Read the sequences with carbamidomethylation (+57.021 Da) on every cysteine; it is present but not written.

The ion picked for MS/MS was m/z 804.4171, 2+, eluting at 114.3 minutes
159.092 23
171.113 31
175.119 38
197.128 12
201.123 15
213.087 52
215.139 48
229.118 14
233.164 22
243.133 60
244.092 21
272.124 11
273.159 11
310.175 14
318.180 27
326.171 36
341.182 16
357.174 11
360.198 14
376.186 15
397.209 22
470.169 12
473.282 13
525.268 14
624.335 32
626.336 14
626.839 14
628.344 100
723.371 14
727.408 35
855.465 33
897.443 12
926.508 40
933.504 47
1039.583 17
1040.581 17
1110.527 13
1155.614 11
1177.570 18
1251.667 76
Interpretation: AVFLDEPLANLDYK (fairly high)
Mods: none
Molecular formula: C75H114N16O23
Explained intensity: 14%
Bond coverage: 6 of 13
Source protein: Sugar ABC transporter, ATP-binding protein (SPO0609, Q5LVT6)
Protein's organism: Ruegeria pomeroyi
Precursor neutral mass: 1606.820 Da
Order not fixed by the main ion series: A1-V2, D5-E6, P7-L8, A9-D12, Y13-K14
Peak identities: y2+ at 310.175, y6+ at 723.371, y8+ at 933.504, y10+ at 1177.570, b2+ at 171.113, b3+ at 318.180
Probably co-isolated: ELLPDLAQVPGALDR (2+, m/z 803.94): y1+ at 175.119, b2+ at 243.133, y6+ at 628.344, y7+ at 727.408, y8+ at 855.465, y9+ at 926.508, y10+ at 1039.583, y12+ at 1251.667

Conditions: Species listed for the study: Alteromonas macleodii and Ruegeria pomeroyi DSS-3. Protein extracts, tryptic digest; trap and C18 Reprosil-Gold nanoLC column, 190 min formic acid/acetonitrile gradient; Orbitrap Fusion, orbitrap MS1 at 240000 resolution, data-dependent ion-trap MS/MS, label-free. Sample details: strain: DSS-3; material: cells; medium: acetate. Digestion enzyme: trypsin. Instrument for these spectra: Orbitrap Fusion.